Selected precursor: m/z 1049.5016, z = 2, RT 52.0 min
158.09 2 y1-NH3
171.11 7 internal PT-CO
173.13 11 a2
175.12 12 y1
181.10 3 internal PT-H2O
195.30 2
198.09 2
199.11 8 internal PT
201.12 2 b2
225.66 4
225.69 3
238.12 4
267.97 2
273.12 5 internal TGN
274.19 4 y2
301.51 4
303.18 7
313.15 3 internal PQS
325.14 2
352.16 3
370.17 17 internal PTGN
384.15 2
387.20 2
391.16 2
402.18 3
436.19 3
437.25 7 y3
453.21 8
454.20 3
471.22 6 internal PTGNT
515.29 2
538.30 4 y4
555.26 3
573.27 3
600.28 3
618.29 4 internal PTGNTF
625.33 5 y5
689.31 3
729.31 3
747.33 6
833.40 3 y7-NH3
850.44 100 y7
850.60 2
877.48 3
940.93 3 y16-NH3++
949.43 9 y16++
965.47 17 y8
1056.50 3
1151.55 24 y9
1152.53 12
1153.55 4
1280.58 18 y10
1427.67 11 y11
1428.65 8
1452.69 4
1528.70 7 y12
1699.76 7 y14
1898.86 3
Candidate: SIPTGNTFEWDPQSTYVR - 0.99
Modifications: none
Chemical formula: C94H136N24O31
Mass error: +4.0 ppm
Intensity explained: 71%
Backbone bonds with an ion: 13 of 17
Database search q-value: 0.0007
Protein: Aconitate hydratase (acnA, A0ABY6IE04)
Location: 641-658
Measured neutral mass: 2096.989 Da
Peptide ends: one end was not made by the enzyme
Order not shown by the fragments: S1-I2, P3-T4, G5-N6, P12-Q13

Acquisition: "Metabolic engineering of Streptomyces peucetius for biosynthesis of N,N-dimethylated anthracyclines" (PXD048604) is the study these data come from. The sample originates from Streptomyces peucetius subsp. caesius. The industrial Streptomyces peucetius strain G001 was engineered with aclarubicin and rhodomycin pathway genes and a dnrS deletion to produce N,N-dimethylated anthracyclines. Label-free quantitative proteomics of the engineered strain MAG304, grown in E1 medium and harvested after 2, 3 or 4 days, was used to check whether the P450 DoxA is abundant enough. Enzymatic digestion was performed using trypsin. Fragmentation by HCD; spectra measured on Q Exactive HF.